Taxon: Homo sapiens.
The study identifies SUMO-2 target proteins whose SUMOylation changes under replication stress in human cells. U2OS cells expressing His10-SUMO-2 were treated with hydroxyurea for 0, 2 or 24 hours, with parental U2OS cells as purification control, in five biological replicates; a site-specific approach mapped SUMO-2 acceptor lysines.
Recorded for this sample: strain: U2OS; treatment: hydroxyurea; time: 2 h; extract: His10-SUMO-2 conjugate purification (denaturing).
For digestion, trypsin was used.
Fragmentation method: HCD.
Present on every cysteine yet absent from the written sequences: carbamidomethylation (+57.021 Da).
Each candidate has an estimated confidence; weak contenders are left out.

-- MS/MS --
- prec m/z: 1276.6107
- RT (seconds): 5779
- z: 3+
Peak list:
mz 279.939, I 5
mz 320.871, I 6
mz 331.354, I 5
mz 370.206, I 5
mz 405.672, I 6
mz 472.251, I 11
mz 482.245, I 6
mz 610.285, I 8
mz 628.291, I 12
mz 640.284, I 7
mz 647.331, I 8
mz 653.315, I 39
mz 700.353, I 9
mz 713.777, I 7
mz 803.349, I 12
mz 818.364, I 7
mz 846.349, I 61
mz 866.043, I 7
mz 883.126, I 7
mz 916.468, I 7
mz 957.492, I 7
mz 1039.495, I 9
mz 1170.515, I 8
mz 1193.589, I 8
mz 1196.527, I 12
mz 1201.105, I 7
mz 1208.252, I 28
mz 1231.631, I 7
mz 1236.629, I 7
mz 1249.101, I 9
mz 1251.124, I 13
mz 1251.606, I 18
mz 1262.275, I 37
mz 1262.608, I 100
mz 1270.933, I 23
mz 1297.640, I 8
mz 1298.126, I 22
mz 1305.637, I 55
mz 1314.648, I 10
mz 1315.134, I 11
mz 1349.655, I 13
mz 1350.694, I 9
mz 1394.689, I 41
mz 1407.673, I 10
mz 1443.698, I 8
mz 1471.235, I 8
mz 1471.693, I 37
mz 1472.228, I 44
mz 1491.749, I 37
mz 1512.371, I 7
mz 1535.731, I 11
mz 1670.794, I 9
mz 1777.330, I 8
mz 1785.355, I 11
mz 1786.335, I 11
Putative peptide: [+43.0058]-YGPQYGHPPPPPPPPEYGPHADSPVLMVYGLDQSK (60%); alternatively something else (40%)
Neutral mass: 3826.810 Da
Fragment ions: 846.349 b7 | 1394.689 b26++ | 1491.749 y28++ | 1270.933 precursor-NH3+++ | 1196.527 b22++ | 1249.101 y23++ | 647.331 y6 | 1297.640 y24++ | 818.364 a7 | 957.492 y18++